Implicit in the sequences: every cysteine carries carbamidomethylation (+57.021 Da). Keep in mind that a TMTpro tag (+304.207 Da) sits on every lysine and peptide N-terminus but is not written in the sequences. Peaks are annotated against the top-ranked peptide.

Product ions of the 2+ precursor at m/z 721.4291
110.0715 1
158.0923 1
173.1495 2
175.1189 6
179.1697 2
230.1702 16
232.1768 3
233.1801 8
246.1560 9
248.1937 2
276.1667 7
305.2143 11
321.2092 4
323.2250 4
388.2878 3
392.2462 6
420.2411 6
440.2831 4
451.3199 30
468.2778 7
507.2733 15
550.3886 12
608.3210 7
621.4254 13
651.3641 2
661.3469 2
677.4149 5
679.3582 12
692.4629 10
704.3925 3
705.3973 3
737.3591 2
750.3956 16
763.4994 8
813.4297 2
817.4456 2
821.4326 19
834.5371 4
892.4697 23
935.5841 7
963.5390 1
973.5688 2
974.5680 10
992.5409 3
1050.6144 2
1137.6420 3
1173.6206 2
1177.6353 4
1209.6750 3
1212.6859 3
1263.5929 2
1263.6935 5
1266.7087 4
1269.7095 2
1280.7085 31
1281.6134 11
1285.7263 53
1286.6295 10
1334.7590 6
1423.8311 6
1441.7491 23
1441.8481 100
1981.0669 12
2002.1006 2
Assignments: y1 451.3199; y2 550.3886; y3 621.4254; y4 692.4629; y5 763.4994; y6 834.5371; y7 935.5841; y8 1050.6144; b1 392.2462; b2 507.2733; b3 608.3210; b4 679.3582; b5 750.3956; b6 821.4326; b7 892.4697; b4-H2O 661.3469; a4 651.3641; parent 1441.8481; intact tag 305.2143
Suggested sequence: SDTAAAAVK [99%]
Mods: only the fixed ones
Molecular formula: C50[13C]14H110N12[15N]4O20
Calculated mass: 1440.8433 Da
Share of listed intensity explained: 50%
Bonds covered: 8 of 8
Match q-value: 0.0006
Taxon: Python bivittatus
Neutral mass: 1440.844 Da

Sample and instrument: Sample species: Python bivittatus. The sample: material: heart ventricle tissue; mixed: pooled feeding timepoints (TMT multiplex). Proteolysis: trypsin. What were the spectra measured on? Q Exactive HF-X. Fragment peaks have been charge-reduced to 1+ wherever their charge could be determined.